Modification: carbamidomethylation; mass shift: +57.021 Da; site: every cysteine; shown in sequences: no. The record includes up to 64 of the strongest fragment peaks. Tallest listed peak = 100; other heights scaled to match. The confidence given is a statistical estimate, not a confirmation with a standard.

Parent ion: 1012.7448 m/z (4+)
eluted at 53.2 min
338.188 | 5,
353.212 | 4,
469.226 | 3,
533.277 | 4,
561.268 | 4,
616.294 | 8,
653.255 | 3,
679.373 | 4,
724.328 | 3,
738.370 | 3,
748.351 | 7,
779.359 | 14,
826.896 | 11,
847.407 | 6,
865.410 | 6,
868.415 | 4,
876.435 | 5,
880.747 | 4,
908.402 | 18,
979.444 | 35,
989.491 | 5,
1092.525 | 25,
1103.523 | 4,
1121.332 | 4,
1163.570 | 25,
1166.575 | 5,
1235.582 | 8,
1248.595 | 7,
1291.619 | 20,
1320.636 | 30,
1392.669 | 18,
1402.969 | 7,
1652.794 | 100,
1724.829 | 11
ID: GAMEYTIVVAETADSPATLQYLAPYTGAALAEYFMYR (high, 90%)
Formula: C185H275N41O57S2 | Precursor error: +4.4 ppm | Matched intensity: 71% | From protein: ATP synthase subunit alpha, chloroplastic (atpA, P56757) | Position in protein: 217-253 | Organism: Arabidopsis thaliana | Precursor neutral mass: 4046.950 Da | Order taken from the database: G1-V8, V9-A23, P24-Y25, G27-A28, Y36-R37
Peak assignments:
338.188 | 5 y_2,
353.212 | 4 ?,
469.226 | 3 y_3,
533.277 | 4 ?,
561.268 | 4 int(PYTGAA),
616.294 | 8 y_4,
653.255 | 3 ?,
679.373 | 4 ?,
724.328 | 3 ?,
738.370 | 3 ?,
748.351 | 7 ?,
779.359 | 14 y_5,
826.896 | 11 y_14²⁺,
847.407 | 6 b_8-H2O,
865.410 | 6 b_8,
868.415 | 4 ?,
876.435 | 5 ?,
880.747 | 4 ?,
908.402 | 18 y_6,
979.444 | 35 y_7,
989.491 | 5 ?,
1092.525 | 25 y_8,
1103.523 | 4 ?,
1121.332 | 4 ?,
1163.570 | 25 y_9,
1166.575 | 5 ?,
1235.582 | 8 ?,
1248.595 | 7 ?,
1291.619 | 20 y_11,
1320.636 | 30 ?,
1392.669 | 18 y_12,
1402.969 | 7 ?,
1652.794 | 100 y_14,
1724.829 | 11 ?

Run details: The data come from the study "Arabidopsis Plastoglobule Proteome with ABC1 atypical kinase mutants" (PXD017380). Sample: Arabidopsis thaliana. Sample details: strain: Col-0; time: 2.5 weeks growth; medium: soil, 16 hour photoperiod. The enzyme used for digestion was trypsin. The mass spectrometer was Q Exactive.